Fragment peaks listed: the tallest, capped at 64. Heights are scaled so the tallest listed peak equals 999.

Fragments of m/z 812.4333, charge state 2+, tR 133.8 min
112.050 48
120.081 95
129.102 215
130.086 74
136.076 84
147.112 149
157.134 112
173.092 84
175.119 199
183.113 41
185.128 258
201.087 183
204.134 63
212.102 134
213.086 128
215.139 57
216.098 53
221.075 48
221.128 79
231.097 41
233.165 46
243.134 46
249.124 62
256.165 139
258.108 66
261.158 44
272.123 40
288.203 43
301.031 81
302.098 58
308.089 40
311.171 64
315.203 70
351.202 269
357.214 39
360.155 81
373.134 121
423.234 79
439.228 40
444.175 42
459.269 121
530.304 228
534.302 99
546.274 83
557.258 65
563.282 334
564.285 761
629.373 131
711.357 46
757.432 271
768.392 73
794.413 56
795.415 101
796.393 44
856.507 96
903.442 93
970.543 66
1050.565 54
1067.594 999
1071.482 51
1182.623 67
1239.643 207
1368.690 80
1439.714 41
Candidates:
#1 LAAEGDPNVQVAGNLR (prob. 0.90)
Mods: none
Calculated monoisotopic mass: 1622.8376 Da
Matched intensity: 54%
Bond coverage: 13 of 15
Source protein: Neurexin 2a alpha (nrxn2a, A1XQX4)
Residues: 1313-1328
Organism: Danio rerio
Precursor neutral mass: 1622.852 Da
Labelled peaks: 175.12 y1 | 288.20 y2 | 459.27 y4 | 530.30 y5 | 629.37 y6 | 757.43 y7 | 856.51 y8 | 970.54 y9 | 1067.59 y10 | 534.30 y10(2+) | 1182.62 y11 | 1239.64 y12 | 1368.69 y13 | 1439.71 y14 | 185.13 b2 | 256.17 b3 | 557.26 b6 | 1050.57 y10-NH3 | 711.36 y14-H2O(2+) | 157.13 a2 | 173.09 int. AE-CO | 201.09 int. AE | 212.10 int. PN | 213.09 int. DP | 258.11 int. AEG | 272.12 int. AAE | 302.10 int. EGD | 311.17 int. PNV | 373.13 int. AEGD | 439.23 int. PNVQ

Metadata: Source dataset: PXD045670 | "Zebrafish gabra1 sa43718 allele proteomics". The sample originates from Danio rerio. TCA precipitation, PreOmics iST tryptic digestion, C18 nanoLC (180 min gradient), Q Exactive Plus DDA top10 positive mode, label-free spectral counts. Conditions of this sample: material: whole brain homogenate. Digestion of the proteins employed trypsin.